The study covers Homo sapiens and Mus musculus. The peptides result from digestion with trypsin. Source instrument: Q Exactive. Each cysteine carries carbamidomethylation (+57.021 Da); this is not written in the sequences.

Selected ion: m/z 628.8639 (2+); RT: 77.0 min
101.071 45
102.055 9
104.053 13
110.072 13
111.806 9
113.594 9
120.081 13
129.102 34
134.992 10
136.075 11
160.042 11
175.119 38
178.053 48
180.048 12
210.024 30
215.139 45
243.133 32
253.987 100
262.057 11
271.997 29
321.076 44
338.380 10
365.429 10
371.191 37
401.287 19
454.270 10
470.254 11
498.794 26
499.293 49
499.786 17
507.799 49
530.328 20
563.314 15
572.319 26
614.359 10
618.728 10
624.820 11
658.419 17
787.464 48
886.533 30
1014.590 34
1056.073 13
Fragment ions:
* 175.119 = y1 +R
* 401.287 = y3 +LL
* 530.328 = y4 +E
* 658.419 = y5 +K
* 787.464 = y6 +E
* 886.533 = y7 +V
* 1014.590 = y8 +Q
* 507.799 = y8^2
* 572.319 = y9^2 +E
* 243.133 = b2 +LE
* 371.191 = b3 +Q
* 498.794 = y8-H2O^2
* 563.314 = y9-H2O^2
* 215.139 = a2
* 101.071 = imm(Q)
* 102.055 = imm(E)
Leading candidate: LEQVEKELLR
Confidence: very high, 99%
Modifications: none
Calculated monoisotopic mass: 1255.7136 Da
Precursor error: -0.3 ppm
Bond coverage: 8 of 9
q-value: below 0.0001